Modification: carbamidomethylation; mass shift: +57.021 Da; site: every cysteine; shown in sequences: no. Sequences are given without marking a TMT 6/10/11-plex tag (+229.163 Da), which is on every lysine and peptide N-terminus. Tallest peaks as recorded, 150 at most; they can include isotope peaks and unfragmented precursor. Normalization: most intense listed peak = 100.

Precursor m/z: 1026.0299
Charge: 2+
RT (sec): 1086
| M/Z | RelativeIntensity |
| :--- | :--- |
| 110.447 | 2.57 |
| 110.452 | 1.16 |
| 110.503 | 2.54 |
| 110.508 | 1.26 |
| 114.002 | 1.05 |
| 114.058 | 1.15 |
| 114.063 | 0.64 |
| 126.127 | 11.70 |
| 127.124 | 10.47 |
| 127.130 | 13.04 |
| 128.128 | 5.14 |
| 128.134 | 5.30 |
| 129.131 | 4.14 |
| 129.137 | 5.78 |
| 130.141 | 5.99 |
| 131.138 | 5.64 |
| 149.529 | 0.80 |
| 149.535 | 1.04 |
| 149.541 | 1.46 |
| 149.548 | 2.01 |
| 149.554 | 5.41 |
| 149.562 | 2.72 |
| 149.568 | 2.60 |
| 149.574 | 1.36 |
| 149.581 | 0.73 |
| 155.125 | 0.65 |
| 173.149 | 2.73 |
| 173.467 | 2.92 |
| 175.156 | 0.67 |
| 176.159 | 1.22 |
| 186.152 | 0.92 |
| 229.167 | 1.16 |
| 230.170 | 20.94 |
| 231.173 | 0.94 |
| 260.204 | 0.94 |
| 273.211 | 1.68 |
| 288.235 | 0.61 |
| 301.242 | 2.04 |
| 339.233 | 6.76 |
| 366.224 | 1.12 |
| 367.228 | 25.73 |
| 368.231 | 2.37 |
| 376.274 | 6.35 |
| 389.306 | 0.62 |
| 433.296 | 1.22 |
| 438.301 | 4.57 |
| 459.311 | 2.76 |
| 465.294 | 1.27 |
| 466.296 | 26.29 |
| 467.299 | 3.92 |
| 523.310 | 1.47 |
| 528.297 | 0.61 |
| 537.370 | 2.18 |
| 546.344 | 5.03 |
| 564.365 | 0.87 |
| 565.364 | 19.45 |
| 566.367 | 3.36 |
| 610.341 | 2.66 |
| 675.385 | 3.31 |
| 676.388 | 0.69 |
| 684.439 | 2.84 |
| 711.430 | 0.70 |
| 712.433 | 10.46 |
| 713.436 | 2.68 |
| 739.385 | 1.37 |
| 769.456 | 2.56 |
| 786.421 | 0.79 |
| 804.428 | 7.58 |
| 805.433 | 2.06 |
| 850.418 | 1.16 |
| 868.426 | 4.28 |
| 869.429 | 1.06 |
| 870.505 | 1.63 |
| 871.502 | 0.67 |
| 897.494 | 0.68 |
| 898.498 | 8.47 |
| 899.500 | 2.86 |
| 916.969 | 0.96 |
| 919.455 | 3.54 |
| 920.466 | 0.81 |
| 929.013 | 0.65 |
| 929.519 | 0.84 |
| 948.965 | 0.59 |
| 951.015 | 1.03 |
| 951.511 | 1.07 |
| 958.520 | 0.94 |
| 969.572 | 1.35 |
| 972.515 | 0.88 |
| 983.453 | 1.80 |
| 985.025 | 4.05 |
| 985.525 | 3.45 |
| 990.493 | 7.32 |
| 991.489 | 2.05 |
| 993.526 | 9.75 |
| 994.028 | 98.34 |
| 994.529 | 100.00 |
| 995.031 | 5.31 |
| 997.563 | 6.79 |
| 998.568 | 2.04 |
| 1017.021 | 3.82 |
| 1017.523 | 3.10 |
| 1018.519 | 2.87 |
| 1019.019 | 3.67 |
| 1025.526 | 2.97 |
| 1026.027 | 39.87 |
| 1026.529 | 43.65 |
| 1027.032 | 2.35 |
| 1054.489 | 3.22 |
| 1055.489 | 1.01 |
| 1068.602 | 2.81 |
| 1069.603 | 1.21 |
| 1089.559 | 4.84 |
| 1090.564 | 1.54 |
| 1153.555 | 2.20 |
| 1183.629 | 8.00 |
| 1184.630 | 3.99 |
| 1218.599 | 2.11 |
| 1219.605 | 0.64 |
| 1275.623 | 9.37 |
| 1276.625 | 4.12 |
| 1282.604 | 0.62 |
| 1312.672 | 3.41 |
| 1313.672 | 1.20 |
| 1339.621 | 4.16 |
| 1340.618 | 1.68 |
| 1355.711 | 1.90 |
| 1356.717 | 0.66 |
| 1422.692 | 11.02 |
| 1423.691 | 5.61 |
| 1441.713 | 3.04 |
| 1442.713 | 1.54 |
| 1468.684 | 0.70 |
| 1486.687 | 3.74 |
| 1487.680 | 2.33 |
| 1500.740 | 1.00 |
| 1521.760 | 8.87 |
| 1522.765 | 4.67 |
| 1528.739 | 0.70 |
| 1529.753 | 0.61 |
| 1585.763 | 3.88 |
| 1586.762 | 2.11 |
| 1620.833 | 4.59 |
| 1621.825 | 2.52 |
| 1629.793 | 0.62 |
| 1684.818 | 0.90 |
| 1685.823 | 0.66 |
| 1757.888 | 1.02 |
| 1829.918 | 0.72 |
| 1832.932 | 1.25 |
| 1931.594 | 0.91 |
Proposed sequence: HVVFGEVADEESM(+15.99)K
Confidence: 99%
Chemical formula: C84[13C]8H145N19[15N]2O29S
Calculated monoisotopic mass: 2050.0447 Da
Precursor mass error: +0.3 ppm
Matched intensity: 88%
Bond coverage: 13 of 13
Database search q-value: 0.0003
Source protein: Peptidyl-prolyl cis-trans isomerase (CTHT_0055370, G0SBZ8)
Position in protein: 187-200
Protein's organism: Chaetomium thermophilum
Observed mass: 2050.045 Da
Residues whose order the peaks leave open: none
Peak annotations:
| m/z | ion |
|---|---|
| 126.127 | reporter |
| 127.124 | reporter |
| 127.130 | reporter |
| 128.128 | reporter |
| 128.134 | reporter |
| 129.131 | reporter |
| 129.137 | reporter |
| 130.141 | reporter |
| 131.138 | reporter |
| 230.170 | intact tag |
| 231.173 | intact tag 13C |
| 339.233 | a1 |
| 367.228 | b1 |
| 368.231 | b1 13C |
| 376.274 | y1 |
| 438.301 | a2 |
| 459.311 | y2-CH4SO |
| 466.296 | b2 |
| 467.299 | b2 13C |
| 523.310 | y2 |
| 537.370 | a3 |
| 546.344 | y3-CH4SO |
| 565.364 | b3 |
| 566.367 | b3 13C |
| 610.341 | y3 |
| 675.385 | y4-CH4SO |
| 676.388 | y4-CH4SO 13C |
| 684.439 | a4 |
| 712.433 | b4 |
| 713.436 | b4 13C |
| 739.385 | y4 |
| 769.456 | b5 |
| 804.428 | y5-CH4SO |
| 805.433 | y5-CH4SO 13C |
| 850.418 | y5-H2O |
| 868.426 | y5 |
| 869.429 | y5 13C |
| 870.505 | a6 |
| 871.502 | a6 13C |
| 898.498 | b6 |
| 899.500 | b6 13C |
| 919.455 | y6-CH4SO |
| 920.466 | y6-CH4SO 13C |
| 969.572 | a7 |
| 983.453 | y6 |
| 990.493 | y7-CH4SO |
| 991.489 | y7-CH4SO 13C |
| 994.028 | p-CH4SO++ |
| 994.529 | p-CH4SO++ 13C |
| 995.031 | p-CH4SO++ 13C2 |
| 997.563 | b7 |
| 998.568 | b7 13C |
| 1017.021 | p-H2O++ |
| 1017.523 | p-H2O++ 13C |
| 1026.027 | p++ |
| 1026.529 | p++ 13C |
| 1027.032 | p++ 13C2 |
| 1054.489 | y7 |
| 1055.489 | y7 13C |
| 1068.602 | b8 |
| 1069.603 | b8 13C |
| 1089.559 | y8-CH4SO |
| 1090.564 | y8-CH4SO 13C |
| 1153.555 | y8 |
| 1183.629 | b9 |
| 1184.630 | b9 13C |
| 1218.599 | y9-CH4SO |
| 1219.605 | y9-CH4SO 13C |
| 1275.623 | y10-CH4SO |
| 1276.625 | y10-CH4SO 13C |
| 1282.604 | y9 |
| 1312.672 | b10 |
| 1313.672 | b10 13C |
| 1339.621 | y10 |
| 1340.618 | y10 13C |
| 1422.692 | y11-CH4SO |
| 1423.691 | y11-CH4SO 13C |
| 1441.713 | b11 |
| 1442.713 | b11 13C |
| 1468.684 | y11-H2O |
| 1486.687 | y11 |
| 1487.680 | y11 13C |
| 1500.740 | a12 |
| 1521.760 | y12-CH4SO |
| 1522.765 | y12-CH4SO 13C |
| 1528.739 | b12 |
| 1529.753 | b12 13C |
| 1585.763 | y12 |
| 1586.762 | y12 13C |
| 1620.833 | y13-CH4SO |
| 1621.825 | y13-CH4SO 13C |
| 1684.818 | y13 |
| 1685.823 | y13 13C |

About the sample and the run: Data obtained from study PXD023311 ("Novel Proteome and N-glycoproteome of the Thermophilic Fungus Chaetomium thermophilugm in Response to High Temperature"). Source species: Thermochaetoides thermophila. The sample: strain: CGMCC 3.17990; material: mycelium; medium: CCM medium; time: 3 days growth; temperature: 30, 50 and 55 °C mixed in one TMT set; fraction: 4. The protein sample was treated with trypsin for digestion. The measurements used Q Exactive Plus as the mass spectrometer and HCD for fragmentation.